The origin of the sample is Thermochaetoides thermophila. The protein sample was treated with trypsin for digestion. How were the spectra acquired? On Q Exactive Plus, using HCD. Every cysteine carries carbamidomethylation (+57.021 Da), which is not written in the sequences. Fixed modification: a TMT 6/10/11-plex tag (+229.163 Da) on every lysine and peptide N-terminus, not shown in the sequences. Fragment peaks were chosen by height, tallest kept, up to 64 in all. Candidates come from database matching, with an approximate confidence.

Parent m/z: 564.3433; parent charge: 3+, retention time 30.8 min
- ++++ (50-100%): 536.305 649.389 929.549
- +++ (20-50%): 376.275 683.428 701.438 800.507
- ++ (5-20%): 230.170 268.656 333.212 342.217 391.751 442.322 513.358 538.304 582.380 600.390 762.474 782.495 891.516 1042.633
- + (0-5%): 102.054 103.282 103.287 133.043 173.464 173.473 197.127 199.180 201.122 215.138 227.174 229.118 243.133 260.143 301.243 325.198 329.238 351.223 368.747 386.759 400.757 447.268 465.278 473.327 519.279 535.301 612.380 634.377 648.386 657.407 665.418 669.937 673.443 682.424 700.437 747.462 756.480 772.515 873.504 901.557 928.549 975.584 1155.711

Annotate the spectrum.
y1 at 376.28, y2 at 536.31, y2++ at 268.66, y3 at 649.39, y3++ at 325.20, y4 at 762.47, y5 at 891.52, b1 at 329.24, b2 at 442.32, b3 at 513.36, b4 at 600.39, b5 at 701.44, b6 at 800.51, b7 at 929.55, b8 at 1042.63, b9 at 1155.71, y2-NH3 at 519.28, y2-NH3++ at 260.14, y5-H2O at 873.50, b4-H2O at 582.38, b5-H2O at 683.43, b6-H2O at 782.50, a1 at 301.24, a5 at 673.44, a6 at 772.52, a7 at 901.56, internal IL-CO at 199.18, internal TV at 201.12, internal EI-CO at 215.14, internal IL at 227.17, internal VE at 229.12, internal EI at 243.13, Imm-E at 102.05, Imm-C(cam) at 133.04, tag ion at 230.17

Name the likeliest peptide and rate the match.
VIASTVEILCK
Certainty: 0.99

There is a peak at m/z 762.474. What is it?
The annotation at m/z 762.474 is y4, which stands for the last 4 residues (ILCK), charge 1+.